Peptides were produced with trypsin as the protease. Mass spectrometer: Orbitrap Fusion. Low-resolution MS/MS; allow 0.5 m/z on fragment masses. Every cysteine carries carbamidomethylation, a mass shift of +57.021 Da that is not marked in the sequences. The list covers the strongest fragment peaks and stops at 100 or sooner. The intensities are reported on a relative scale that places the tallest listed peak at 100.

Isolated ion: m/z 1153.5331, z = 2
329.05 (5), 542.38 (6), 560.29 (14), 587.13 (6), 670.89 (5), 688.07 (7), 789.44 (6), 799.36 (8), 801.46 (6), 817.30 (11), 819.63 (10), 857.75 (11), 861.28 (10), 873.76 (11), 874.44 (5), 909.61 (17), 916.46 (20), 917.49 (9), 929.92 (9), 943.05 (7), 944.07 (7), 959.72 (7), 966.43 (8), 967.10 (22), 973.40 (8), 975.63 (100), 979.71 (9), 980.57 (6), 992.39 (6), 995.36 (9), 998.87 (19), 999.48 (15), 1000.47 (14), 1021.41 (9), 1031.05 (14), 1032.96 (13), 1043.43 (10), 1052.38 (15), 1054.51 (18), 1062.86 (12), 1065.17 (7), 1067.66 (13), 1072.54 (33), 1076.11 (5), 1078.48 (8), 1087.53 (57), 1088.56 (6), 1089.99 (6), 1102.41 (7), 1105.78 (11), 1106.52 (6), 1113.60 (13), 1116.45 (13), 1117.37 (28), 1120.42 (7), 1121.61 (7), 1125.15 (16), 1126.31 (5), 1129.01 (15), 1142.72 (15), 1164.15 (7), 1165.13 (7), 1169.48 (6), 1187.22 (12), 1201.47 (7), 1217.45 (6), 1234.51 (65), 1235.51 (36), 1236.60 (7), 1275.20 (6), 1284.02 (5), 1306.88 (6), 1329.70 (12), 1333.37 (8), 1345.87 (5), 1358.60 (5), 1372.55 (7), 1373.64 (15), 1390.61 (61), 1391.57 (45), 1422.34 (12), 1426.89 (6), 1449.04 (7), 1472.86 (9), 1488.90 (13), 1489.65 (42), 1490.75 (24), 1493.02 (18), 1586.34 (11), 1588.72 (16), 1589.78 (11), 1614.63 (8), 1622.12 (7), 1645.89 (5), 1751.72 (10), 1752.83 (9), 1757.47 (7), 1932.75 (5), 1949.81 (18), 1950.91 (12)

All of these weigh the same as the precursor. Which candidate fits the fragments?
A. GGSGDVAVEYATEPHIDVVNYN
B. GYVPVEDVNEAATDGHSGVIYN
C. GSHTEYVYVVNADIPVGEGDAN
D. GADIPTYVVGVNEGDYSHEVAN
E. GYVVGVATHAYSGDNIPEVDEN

Answer: D

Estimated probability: 0.99
Explained peaks: y(10) = 1120.42, y(11) = 1234.51, y(13) = 1390.61, y(14) = 1489.65, y(15) = 1588.72, y(16) = 1751.72, y(18) = 1949.81, y(18)^2 = 975.63, y(21)^2 = 1125.15, b(8) = 817.30, b(9) = 916.46, b(11) = 1072.54, b(21)^2 = 1087.53, y(7)-H2O = 801.46, y(10)-H2O = 1102.41, y(11)-NH3 = 1217.45, y(13)-NH3 = 1373.64, y(18)-H2O^2 = 966.43, b(8)-H2O = 799.36, b(11)-H2O = 1054.51, b(12)-NH3 = 1169.48, a(8) = 789.44, b(10) or y(9)-H2O = 973.40, b(9) 13C = 917.49, y(11) 13C = 1235.51, y(13) 13C = 1391.57, y(14) 13C = 1490.75, y(15) 13C = 1589.78, y(16) 13C = 1752.83, y(18) 13C = 1950.91